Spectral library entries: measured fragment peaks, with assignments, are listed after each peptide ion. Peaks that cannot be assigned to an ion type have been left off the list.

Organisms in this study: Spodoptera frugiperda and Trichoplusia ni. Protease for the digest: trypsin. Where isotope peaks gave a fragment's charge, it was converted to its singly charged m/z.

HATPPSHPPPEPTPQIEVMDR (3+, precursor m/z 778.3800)
1508.74|1000 y13
1605.79|728 y14
110.07|641 imm(H)
209.10|544 b2
987.49|422 y8
1185.59|375 y10
728.35|345 b7
1411.69|283 y12
175.12|257 y1
710.34|243 b7-H2O
419.20|193 int. PPSH
181.11|174 a2
310.15|159 b3
1012.50|140 y18^2+
520.25|113 y4
700.35|104 a7
573.28|100 b6-H2O
324.15|97 int. PPE
199.11|90 int. TP
227.10|78 int. PE
195.11|77 int. PP
762.38|76 y6
226.12|72 int. PQ
591.29|71 b6
171.11|49 int. TP-CO
502.24|48 y4-H2O
1098.53|42 y20^2+
1314.63|41 y11
2125.06|41 y19
282.14|41 int. PPS
631.29|40 y5-H2O
649.30|40 y5
235.12|38 int. HP
167.12|38 int. PP-CO
Assignment confidence: secure

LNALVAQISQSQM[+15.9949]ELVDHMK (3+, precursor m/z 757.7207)
299.17|1000 b3
228.13|728 b2
200.10|337 int. AQ
1448.65|240 y12
415.21|226 y3
530.24|212 y4
1233.56|178 y10
1384.65|177 y12-CH4SO
183.11|174 int. IS-H2O
211.11|139 b2-NH3
629.31|125 y5
412.26|122 b4
1169.56|118 y10-CH4SO
185.13|111 int. AL
284.20|104 int. ALV
384.26|91 a4
742.39|89 y6
216.10|88 int. SQ
398.24|87 int. NALV
278.15|85 y2
1018.47|84 y8
186.09|80 int. NA
171.11|76 int. VA
313.19|76 int. AQI
200.14|75 a2
110.07|72 imm(H)
871.43|70 y7
214.15|70 int. QI-CO
395.23|69 b4-NH3
213.16|69 int. LV
129.10|65 y1-H2O
954.47|63 y8-CH4SO
1561.73|62 y13
282.14|61 b3-NH3
157.13|59 int. AL-CO
185.16|58 int. LV-CO
147.11|57 y1
271.18|54 a3
242.15|51 int. QI
1760.82|48 y15
158.09|46 int. NA-CO
281.16|45 b3-H2O
1672.77|44 y14-NH3
201.12|42 int. IS
1497.73|41 y13-CH4SO
143.12|35 int. VA-CO
130.09|34 y1-NH3
Assignment confidence: secure

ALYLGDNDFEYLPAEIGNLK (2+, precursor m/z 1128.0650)
841.48|1000 y8
136.08|767 imm(Y)
348.19|368 b3
431.26|325 y4
185.13|208 b2
954.55|195 y9
544.35|186 y5
298.14|169 int. PAE
249.16|139 int. LY-CO
411.22|132 int. LPAE
1117.63|130 y10
277.15|108 int. LY
120.08|101 imm(F)
157.13|100 a2
673.39|92 y6
1246.67|86 y11
824.44|84 y8-NH3
582.29|73 int. PAEIGN
147.11|68 y1
129.10|66 y1-H2O
169.10|64 int. PA
374.24|58 y3
260.20|53 y2
285.16|49 int. IGN
402.13|44 int. GDND
1393.73|38 y12
277.12|36 int. FE
230.08|36 int. DN
440.18|36 int. FEY
449.20|33 int. YLGD
141.10|33 int. PA-CO
211.14|32 int. LP
744.43|31 y7
172.07|31 int. GN
130.09|29 y1-NH3
Assignment confidence: secure

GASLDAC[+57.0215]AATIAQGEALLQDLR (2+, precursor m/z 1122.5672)
1213.65|1000 y11
288.20|703 y2
1427.78|500 y13
1014.56|398 y9
1498.82|378 y14
1326.74|349 y12
1569.86|265 y15
175.12|227 y1
644.37|153 y5
1142.62|142 y10
216.10|131 b3
426.20|129 b5-H2O
828.49|129 y7
531.29|99 y4
316.15|96 int. SLD
403.23|94 y3
497.24|92 b6-H2O
757.45|86 y6
1125.59|86 y10-NH3
1729.90|84 y16
201.12|76 int. SL
1800.94|70 y17
303.11|67 int. AC[+57.0215]A
311.17|53 b4-H2O
347.10|52 int. DAC[+57.0215]
444.21|52 b5
515.25|52 b6
657.27|46 b7-H2O
232.08|46 int. AC[+57.0215]
746.32|45 b8
957.54|45 y8
900.40|44 b10-H2O
1480.81|44 y14-H2O
1124.60|41 y10-H2O
133.04|41 imm(C(cam))
198.09|41 b3-H2O
387.19|39 int. ASLD
173.13|38 int. SL-CO
799.35|37 b9-H2O
229.12|35 int. LD
728.30|34 b8-H2O
675.28|34 b7
244.09|34 int. QD
129.07|32 b2
1915.96|30 y18
Assignment confidence: secure

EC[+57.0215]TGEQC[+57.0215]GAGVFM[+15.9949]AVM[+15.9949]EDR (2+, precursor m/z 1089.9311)
175.12|1000 y1
288.12|695 int. TGE
566.22|626 y4
966.43|614 y8-CH4SO
290.15|562 y2
1122.52|545 y10-CH4SO
272.07|519 b2-H2O
290.08|488 b2
502.23|430 y4-CH4SO
1250.58|424 y12-CH4SO
373.12|406 b3-H2O
430.14|365 b4-H2O
419.19|364 y3
1410.61|346 y13-CH4SO
559.18|323 b5-H2O
1030.43|305 y8
736.33|296 y6
672.33|292 y6-CH4SO
416.18|283 int. TGEQ
819.37|260 y7-CH4SO
315.13|244 int. GEQ
289.10|223 int. C[+57.0215]GA
665.29|215 y5
262.09|207 a2
601.30|193 y5-CH4SO
1314.58|176 y12
1193.56|151 y11-CH4SO
687.24|149 b6-H2O
448.15|141 b4
883.36|140 y7
346.12|129 int. QC[+57.0215]G
1538.67|120 y14-CH4SO
133.04|117 imm(C(cam))
1065.50|116 y9-CH4SO
Assignment confidence: secure

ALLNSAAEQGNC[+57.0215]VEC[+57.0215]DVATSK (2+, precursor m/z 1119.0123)
406.23|1000 y4
185.13|917 b2
1339.56|871 y12
335.19|775 y3
909.40|708 y8
780.36|592 y7
234.14|570 y2
157.13|546 a2
505.30|523 y5
1450.60|460 y13-NH3
1667.70|406 y15
202.08|361 int. NS
1596.66|353 y14
273.12|347 int. NSA
228.13|339 int. LN
620.33|321 y6
344.16|307 int. NSAA
298.21|291 b3
1008.47|286 y9
1168.50|280 y10
129.10|276 y1-H2O
147.11|273 y1
388.22|218 y4-H2O
1282.54|213 y11
315.17|192 int. LNS
1738.73|182 y16
624.34|171 b7-NH3
297.16|169 int. LNS-H2O
891.39|165 y8-H2O
1578.65|162 y14-H2O
230.11|153 int. SAA
499.29|152 b5
386.20|137 int. LNSA
130.09|130 y1-NH3
553.30|128 b6-NH3
753.38|127 b8-NH3
201.09|117 int. AE
255.11|117 int. NSA-H2O
1467.62|116 y13
1825.76|112 y17
570.33|111 b6
212.10|111 int. SAA-H2O
1650.68|109 y15-NH3
216.13|108 y2-H2O
1321.54|105 y12-H2O
Assignment confidence: secure